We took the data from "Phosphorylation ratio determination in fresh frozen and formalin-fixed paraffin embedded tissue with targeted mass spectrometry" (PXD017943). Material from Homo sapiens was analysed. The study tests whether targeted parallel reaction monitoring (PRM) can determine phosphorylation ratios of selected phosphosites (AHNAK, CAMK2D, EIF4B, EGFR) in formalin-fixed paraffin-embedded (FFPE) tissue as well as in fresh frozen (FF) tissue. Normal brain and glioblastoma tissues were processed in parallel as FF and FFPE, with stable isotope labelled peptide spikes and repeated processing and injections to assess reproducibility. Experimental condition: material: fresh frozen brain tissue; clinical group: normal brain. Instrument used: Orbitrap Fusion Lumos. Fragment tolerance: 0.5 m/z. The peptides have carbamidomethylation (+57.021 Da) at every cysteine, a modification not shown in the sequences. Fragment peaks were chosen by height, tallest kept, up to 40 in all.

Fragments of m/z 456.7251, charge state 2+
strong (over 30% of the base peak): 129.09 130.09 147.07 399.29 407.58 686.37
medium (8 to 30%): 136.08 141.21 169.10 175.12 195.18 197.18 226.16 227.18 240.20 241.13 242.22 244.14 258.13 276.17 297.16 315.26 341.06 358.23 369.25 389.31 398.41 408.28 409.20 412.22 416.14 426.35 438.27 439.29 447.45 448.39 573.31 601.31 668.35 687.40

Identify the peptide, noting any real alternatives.
KLS[+79.9663]DLEK
Chance of being right: 99%
Other contenders: -

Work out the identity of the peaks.
147.07: y1
276.17: y2
389.31: y3
242.22: b2
129.09: y1-18
258.13: y2-18
573.31: y5-98
686.37: y6-98
426.35: b4-98
668.35: b6-98
407.58: precursor-98^2+
687.40: y6-98 13C

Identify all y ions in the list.
y1, y2 and y3.

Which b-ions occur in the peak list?
b2.